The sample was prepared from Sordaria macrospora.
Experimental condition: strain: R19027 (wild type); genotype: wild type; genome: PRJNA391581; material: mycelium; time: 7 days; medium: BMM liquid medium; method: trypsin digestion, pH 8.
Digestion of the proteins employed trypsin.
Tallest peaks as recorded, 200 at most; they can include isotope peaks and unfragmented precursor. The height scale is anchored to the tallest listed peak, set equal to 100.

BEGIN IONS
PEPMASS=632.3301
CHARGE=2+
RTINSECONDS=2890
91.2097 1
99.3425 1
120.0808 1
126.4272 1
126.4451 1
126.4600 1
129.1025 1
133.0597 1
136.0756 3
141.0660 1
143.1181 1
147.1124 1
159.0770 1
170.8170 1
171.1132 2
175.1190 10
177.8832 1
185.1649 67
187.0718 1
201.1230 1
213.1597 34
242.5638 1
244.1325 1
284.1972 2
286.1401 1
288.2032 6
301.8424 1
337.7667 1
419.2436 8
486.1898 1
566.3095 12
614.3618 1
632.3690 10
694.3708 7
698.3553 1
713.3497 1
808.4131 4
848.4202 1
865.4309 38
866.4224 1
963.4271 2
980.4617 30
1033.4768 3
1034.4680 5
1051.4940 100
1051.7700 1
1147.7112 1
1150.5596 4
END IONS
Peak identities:
120.0808  immonium F
143.1181  internal VA-CO
159.0770  internal AD-CO
171.1132  internal VA
175.1190  y1
185.1649  a2
187.0718  internal AD
213.1597  b2
284.1972  b3
286.1401  internal VAD
288.2032  y2
419.2436  y3
566.3095  y4
694.3708  y5
808.4131  y6
865.4309  y7
963.4271  y8-NH3
980.4617  y8
1034.4680  y9-NH3
1051.4940  y9
1150.5596  y10
Top candidate: LVADGNQFMIR (0.99)
Mods: none | Formula: C55H90N16O16S | Monoisotopic mass: 1262.6441 Da | Mass error: +1.2 ppm | Intensity explained: 91% | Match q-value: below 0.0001 | Source protein: Beta-mannosidase B (SMACR_01576, A0A8S8ZWR7) | Location: 349-359 | Species: Sordaria macrospora | Observed mass: 1262.646 Da | Residues the ladder does not order: none